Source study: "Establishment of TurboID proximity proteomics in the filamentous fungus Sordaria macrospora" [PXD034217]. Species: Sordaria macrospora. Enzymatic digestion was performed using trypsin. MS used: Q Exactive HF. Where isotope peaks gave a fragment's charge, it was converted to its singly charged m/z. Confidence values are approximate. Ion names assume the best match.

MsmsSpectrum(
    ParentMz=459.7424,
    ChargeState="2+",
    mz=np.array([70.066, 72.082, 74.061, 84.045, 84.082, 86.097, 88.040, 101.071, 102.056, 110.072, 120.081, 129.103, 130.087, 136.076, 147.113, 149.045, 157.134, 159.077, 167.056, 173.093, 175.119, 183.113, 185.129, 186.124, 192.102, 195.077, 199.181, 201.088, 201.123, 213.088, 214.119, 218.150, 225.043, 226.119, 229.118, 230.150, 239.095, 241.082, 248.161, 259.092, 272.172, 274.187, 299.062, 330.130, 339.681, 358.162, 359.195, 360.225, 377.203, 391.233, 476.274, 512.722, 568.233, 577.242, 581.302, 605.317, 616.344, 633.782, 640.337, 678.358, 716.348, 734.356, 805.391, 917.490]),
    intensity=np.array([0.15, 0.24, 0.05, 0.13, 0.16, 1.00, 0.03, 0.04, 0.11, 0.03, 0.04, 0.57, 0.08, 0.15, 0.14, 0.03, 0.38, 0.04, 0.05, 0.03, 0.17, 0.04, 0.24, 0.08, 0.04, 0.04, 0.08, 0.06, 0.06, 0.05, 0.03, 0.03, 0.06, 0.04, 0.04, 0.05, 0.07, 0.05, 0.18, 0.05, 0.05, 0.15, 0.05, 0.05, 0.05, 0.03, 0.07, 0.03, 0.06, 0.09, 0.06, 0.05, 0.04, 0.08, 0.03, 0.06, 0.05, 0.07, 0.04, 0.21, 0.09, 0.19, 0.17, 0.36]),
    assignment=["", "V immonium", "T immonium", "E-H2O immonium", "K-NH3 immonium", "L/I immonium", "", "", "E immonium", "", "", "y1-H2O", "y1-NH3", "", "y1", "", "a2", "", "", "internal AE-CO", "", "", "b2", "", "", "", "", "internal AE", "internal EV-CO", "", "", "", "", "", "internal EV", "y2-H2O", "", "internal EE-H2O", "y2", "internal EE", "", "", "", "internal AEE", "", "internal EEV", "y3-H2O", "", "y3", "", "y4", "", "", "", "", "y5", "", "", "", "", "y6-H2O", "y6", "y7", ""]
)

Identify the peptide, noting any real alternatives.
{"LAEEVETK": "confident, 99%"}

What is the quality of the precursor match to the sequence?
The error is -0.4 ppm relative to the theoretical m/z of 459.7426.

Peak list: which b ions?
b2.

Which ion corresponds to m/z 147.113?
The annotation at m/z 147.113 is y1, which stands for the last residue (K), charge 1+.

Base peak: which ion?
The ion at m/z 86.097 is L/I immonium, corresponding to the immonium ion of leucine or isoleucine.